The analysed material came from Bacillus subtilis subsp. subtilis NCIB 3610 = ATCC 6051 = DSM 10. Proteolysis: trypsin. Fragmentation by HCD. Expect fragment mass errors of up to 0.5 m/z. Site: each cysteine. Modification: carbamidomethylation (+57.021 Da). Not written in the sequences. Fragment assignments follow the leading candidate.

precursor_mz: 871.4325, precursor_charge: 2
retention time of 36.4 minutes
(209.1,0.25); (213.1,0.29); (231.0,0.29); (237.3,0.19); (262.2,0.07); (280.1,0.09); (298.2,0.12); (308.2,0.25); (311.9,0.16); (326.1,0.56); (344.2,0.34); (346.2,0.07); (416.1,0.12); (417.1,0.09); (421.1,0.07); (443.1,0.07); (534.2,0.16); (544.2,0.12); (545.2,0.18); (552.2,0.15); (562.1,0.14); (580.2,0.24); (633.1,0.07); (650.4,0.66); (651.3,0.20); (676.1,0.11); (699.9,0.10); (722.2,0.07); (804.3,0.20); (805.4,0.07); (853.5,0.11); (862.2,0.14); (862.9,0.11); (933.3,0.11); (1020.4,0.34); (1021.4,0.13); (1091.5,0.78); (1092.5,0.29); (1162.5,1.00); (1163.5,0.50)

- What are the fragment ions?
  m/z 416.1: y3 +QLR
m/z 545.2: y4 +E
m/z 804.3: y6 +QM
m/z 933.3: y7 +E
m/z 1020.4: y8 +S
m/z 1091.5: y9 +A
m/z 1162.5: y10 +A
m/z 650.4: y11(2+) +H
m/z 699.9: y12(2+) +V
m/z 231.0: b2 +ET
m/z 344.2: b3 +I
m/z 443.1: b4 +V
m/z 580.2: b5 +H
m/z 651.3: b6 +A
m/z 722.2: b7 +A
m/z 213.1: b2-18
m/z 326.1: b3-18
m/z 562.1: b5-18
m/z 633.1: b6-18
m/z 552.2: a5
m/z 862.2: p-18(2+)
m/z 805.4: y6 iso1
m/z 1021.4: y8 iso1
m/z 1092.5: y9 iso1
m/z 1163.5: y10 iso1

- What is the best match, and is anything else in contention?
  ETIVHAASEQMEQLR (almost certain)

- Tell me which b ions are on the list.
  b2, b3, b4, b5, b6 and b7.